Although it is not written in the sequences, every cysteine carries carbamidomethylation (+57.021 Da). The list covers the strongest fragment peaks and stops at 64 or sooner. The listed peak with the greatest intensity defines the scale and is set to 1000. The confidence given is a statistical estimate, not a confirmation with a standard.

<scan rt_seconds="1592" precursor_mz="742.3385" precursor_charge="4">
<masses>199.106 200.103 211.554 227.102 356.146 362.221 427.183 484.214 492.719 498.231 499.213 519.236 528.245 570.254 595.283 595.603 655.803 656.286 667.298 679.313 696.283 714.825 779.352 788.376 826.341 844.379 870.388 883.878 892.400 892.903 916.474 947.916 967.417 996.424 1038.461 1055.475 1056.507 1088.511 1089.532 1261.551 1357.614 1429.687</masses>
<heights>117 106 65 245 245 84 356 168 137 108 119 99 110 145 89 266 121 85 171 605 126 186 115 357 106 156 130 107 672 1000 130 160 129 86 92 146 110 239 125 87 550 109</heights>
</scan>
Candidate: QGSKDPAEGGGAQPEEAPGDGDKPEETQGK
Posterior probability: 90%
Chemical formula: C120H188N36O52
Monoisotopic mass: 2965.3173 Da
Error: +2.5 ppm
Intensity explained: 82%
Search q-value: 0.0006
Taxon: Zalophus californianus
Stretches of unproven order: Q1-G9, P14-E15, P18-D20, G21-D22, P24-K30
Explained peaks: 892.903 -> y(17) 2+ 13C | 892.400 -> y(17) 2+ | 679.313 -> y(13) 2+ | 1357.614 -> y(13) | 788.376 -> y(7) | 427.183 -> b(9)-NH3 2+ | 227.102 -> internal PE | 356.146 -> internal PEE | 1088.511 -> y(10) | 714.825 -> y(14) 2+ | 667.298 -> b(7)-NH3 | 484.214 -> b(11)-NH3 2+ | 947.916 -> y(18)-NH3 2+ | 1055.475 -> b(12) | 570.254 -> internal PGDGDK | 492.719 -> b(11) 2+ | 916.474 -> y(8) | 870.388 -> b(9) | 967.417 -> b(11)-NH3 | 499.213 -> b(5)-NH3 | 199.106 -> internal PE-CO | 779.352 -> y(15) 2+ | 528.245 -> b(12) 2+ | 498.231 -> b(5)-H2O | 883.878 -> y(17)-NH3 2+ | 200.103 -> internal AQ | 519.236 -> b(12)-H2O 2+ | 1038.461 -> b(12)-NH3 | 595.283 -> b(6)-H2O

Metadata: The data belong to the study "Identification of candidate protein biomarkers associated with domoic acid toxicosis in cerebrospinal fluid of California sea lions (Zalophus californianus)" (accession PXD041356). The analysed material came from Zalophus californianus. Sample conditions: material: cerebrospinal fluid; setting: stranded animals in rehabilitation, collected post-mortem. Digestion was done with trypsin. These spectra were measured on Orbitrap Fusion Lumos.